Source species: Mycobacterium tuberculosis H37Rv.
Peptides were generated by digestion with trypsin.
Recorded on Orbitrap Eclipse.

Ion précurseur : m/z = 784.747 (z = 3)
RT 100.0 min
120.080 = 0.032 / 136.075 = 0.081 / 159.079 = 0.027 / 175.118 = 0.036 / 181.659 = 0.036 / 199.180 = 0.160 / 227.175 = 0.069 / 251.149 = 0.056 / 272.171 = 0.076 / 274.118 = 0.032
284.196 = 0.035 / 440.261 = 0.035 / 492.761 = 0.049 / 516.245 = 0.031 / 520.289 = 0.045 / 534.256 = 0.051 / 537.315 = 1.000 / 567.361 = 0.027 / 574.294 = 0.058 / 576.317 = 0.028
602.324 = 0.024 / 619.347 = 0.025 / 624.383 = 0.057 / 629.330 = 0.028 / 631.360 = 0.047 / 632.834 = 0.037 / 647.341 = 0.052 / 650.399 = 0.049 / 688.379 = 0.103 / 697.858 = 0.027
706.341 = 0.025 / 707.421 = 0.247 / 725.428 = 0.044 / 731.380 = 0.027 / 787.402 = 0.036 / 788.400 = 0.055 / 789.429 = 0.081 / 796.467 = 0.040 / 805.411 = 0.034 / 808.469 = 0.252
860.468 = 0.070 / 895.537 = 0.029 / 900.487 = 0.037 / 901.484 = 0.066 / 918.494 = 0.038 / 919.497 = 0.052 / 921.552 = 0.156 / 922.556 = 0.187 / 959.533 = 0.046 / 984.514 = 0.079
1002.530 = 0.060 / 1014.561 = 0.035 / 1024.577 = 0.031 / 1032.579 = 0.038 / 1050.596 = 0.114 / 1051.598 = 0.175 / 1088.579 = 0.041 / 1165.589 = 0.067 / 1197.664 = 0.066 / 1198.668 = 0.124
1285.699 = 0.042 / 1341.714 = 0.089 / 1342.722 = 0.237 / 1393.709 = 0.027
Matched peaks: 175.118 y1 +R | 631.360 y5 | 688.379 y6 +G | 789.429 y7 +T | 860.468 y8 +A | 959.533 y9 +V | 1088.579 y10 +E | 251.149 b2 +LH | 576.317 b5 +PDL | 788.400 b7 +PD | 901.484 b8 +L | 1002.530 b9 +T | 1165.589 b10 +Y | 632.834 b11++ +V | 1393.709 b12 +E | 567.361 y5-CH4SO | 624.383 y6-CH4SO | 725.428 y7-CH4SO | 796.467 y8-CH4SO | 895.537 y9-CH4SO | 1024.577 y10-CH4SO | 984.514 b9-H2O | 492.761 b9-H2O++ | 574.294 b10-H2O++ | 136.075 Imm-Y
Top candidate: LHPDLPDLTYVEVATGPM[+15.9949]VIR (confidence 0.99)
Calculated mass: 2351.2195 Da
Share of listed intensity explained: 26%
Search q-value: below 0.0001
From protein: Uncharacterized response regulatory protein Rv3143 (Rv3143, P9WGL7)
Position in protein: 31-51
Species: Mycobacterium tuberculosis
Precursor neutral mass: 2351.219 Da
Likely also present: LLGSFELTGIPPAPR/2 at m/z 784.45, with 227.175 b2 | 272.171 y2 | 284.196 b3 | 440.261 y4 | 537.315 y5 | 647.341 b6 | 650.399 y6 | 707.421 y7 | 808.469 y8 | 918.494 b9 | 921.552 y9 | 1050.596 y10 | 1197.664 y11 | 1341.714 y13